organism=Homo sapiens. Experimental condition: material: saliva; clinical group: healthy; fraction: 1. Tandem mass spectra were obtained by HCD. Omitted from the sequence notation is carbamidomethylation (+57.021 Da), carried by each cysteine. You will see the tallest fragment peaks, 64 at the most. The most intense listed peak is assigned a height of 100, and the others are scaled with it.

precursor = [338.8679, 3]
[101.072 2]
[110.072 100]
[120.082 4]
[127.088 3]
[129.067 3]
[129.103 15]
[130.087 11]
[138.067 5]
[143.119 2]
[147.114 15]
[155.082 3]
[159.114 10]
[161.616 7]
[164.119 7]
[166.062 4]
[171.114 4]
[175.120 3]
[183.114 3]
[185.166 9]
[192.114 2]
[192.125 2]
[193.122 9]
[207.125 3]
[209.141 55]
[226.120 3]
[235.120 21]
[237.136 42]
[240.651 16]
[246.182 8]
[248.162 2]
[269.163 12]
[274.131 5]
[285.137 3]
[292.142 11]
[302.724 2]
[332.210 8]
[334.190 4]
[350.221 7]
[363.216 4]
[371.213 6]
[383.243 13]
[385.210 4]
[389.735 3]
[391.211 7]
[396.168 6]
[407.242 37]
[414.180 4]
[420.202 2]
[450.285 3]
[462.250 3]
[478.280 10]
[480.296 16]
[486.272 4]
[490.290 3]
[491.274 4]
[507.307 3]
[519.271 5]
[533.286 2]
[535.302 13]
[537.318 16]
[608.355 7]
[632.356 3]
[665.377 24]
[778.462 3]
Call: HVLGAGPHVK
Reliability: secure
Not ruled out: none in contention
Modified residues: none; Error: +4.7 ppm; Source protein: Cytochrome b-c1 complex subunit 2, mitochondrial (UQCRC2, P22695); Taxon: Homo sapiens; Precursor neutral mass: 1013.582 Da; Order not fixed by the main ion series: H1-V2
Matched peaks: 147.114 = y1, 246.182 = y2, 383.243 = y3, 192.125 = y3^2+, 480.296 = y4, 240.651 = y4^2+, 537.318 = y5, 269.163 = y5^2+, 608.355 = y6, 665.377 = y7, 778.462 = y8, 389.735 = y8^2+, 237.136 = b2, 350.221 = b3, 407.242 = b4, 478.280 = b5, 535.302 = b6, 632.356 = b7, 385.210 = b8^2+, 129.103 = y1-H2O, 130.087 = y1-NH3, 332.210 = b3-H2O, 209.141 = a2, 450.285 = a5, 507.307 = a6, 101.072 = internal GA-CO, 127.088 = internal GP-CO, 129.067 = internal GA, 143.119 = internal LG-CO, 155.082 = internal GP, 171.114 = internal LG, 207.125 = internal PH-CO, 226.120 = internal AGP, 235.120 = internal PH, 292.142 = internal GPH, 334.190 = internal PHV, 391.211 = internal GPHV, 110.072 = imm. H